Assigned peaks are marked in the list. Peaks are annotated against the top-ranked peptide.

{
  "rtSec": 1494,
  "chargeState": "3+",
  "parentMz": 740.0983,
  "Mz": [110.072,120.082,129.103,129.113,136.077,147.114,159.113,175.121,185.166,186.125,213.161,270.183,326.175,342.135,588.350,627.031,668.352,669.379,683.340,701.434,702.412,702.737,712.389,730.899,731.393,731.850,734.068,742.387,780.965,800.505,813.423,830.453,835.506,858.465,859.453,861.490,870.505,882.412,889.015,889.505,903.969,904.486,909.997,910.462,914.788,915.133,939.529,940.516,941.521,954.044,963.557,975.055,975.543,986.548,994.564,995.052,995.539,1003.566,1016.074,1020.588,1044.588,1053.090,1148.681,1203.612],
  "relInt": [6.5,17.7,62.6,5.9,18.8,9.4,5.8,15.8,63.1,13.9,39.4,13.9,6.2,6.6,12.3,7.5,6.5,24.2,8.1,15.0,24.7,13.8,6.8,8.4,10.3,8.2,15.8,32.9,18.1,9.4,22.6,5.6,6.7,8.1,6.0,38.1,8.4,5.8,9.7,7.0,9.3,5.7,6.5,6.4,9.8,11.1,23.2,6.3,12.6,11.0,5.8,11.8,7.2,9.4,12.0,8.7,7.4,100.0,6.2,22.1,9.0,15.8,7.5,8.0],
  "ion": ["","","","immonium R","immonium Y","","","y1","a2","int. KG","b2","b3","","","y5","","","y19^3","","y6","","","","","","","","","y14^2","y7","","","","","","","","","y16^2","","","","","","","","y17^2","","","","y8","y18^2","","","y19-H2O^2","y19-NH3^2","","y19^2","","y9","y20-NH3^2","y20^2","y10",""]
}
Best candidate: IVGATTDKNGLKGYVLTLQAR
Match confidence: 0.99
Not ruled out: none
Intensity explained: 50%
Bond coverage: 13 of 20
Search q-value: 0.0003
Source protein: Probable glycine dehydrogenase (decarboxylating) subunit 1 (gcvPA, A0A8S0WHQ8)
Location: 290-310
Organism: Acididesulfobacillus acetoxydans
Observed mass: 2217.273 Da
Residues the ladder does not order: T6-D7, K8-L11, T17-A20

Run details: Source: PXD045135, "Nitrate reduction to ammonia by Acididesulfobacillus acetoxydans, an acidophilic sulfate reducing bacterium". Source organism: Acididesulfobacillus acetoxydans. Conditions of this sample: strain: DSM 29876; material: cells; medium: anoxic basal medium with glycerol and yeast extract; time: mid-exponential phase; treatment: sulfate as electron acceptor (20 mM sulfate). The digesting enzyme was trypsin. The mass spectrometer used was Orbitrap Exploris 480, with HCD as the fragmentation method.